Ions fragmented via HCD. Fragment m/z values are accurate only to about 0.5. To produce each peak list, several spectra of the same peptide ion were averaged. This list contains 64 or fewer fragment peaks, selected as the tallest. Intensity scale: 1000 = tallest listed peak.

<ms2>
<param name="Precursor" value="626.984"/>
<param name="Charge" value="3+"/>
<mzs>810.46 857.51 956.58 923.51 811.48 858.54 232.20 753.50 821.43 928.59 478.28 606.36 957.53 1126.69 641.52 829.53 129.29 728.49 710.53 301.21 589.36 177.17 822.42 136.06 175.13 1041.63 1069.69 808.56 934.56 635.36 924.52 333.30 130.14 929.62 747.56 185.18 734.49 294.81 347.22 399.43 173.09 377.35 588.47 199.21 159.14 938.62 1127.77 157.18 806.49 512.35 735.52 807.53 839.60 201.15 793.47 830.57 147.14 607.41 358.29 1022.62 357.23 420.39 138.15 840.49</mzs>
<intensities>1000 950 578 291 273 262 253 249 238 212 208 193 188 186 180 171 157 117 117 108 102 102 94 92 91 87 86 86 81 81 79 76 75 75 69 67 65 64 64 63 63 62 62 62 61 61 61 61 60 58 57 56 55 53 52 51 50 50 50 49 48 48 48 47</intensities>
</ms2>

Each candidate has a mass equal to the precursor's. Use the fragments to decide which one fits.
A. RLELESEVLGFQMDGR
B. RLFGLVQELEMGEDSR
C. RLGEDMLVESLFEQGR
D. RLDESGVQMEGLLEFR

Best fit: A
For the b and y ions, the match counts are 19 for A, 4 for B, 4 for C and 5 for D.

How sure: 0.99
Explained peaks: y7 (810.46), b7 (857.51), b8 (956.58), y8 (923.51), y7 iso1 (811.48), b7 iso1 (858.54), y2 (232.20), y6 (753.50), y4 (478.28), y5 (606.36), b8 iso1 (957.53), b10 (1126.69), b5 (641.52), a7 (829.53), b6 (728.49), b6-H2O (710.53), y5-NH3 (589.36), y1 (175.13), b9 (1069.69), y8 iso1 (924.52), y3 (347.22), b3 (399.43), y6^2+ (377.35), b8-H2O (938.62), b10 iso1 (1127.77), y1-H2O (157.18), b4 (512.35), y7-NH3 (793.47), y5 iso1 (607.41), y9 (1022.62)